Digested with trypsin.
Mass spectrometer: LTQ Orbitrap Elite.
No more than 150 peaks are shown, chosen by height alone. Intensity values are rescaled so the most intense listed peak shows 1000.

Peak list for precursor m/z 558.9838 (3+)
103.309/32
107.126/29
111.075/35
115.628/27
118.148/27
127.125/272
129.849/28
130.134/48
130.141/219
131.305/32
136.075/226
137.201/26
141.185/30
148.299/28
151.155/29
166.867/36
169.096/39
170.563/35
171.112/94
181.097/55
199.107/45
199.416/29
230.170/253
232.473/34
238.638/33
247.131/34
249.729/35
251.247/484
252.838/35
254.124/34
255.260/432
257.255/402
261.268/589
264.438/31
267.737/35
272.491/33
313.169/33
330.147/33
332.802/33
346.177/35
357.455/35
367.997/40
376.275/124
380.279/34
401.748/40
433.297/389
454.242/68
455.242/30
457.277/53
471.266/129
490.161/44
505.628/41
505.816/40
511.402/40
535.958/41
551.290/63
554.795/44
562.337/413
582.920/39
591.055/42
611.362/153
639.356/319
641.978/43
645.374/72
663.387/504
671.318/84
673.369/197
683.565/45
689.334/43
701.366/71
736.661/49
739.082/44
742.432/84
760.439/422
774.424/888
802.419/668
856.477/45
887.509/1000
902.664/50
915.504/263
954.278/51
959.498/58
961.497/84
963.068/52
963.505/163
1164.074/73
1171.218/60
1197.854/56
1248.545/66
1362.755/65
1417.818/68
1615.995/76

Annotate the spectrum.
127.125 is reporter, 130.134 is reporter, 130.141 is reporter, 136.075 is imm(Y), 230.170 is whole tag, 376.275 is y1, 433.297 is y2, 454.242 is b4-NH3, 455.242 is b4-NH3 13C, 471.266 is b4, 551.290 is b5-NH3, 562.337 is y3, 611.362 is a6, 639.356 is b6, 645.374 is y4-H2O, 663.387 is y4, 742.432 is y5-H2O, 760.439 is y5, 774.424 is a7, 802.419 is b7, 887.509 is a8, 915.504 is b8

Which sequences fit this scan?
  LSNRPAYLPTEGK[TMT6plex] (almost certain)

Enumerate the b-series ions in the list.
b4, b6, b7 and b8.

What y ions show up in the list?
y1, y2, y3, y4 and y5.

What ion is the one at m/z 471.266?
It is b4 at m/z 471.266: the first 4 residues (LSNR), charge 1+.

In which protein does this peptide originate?
Actinin alpha (MGAL_10B074205, A0A8B6H3U1), residues 157 to 169.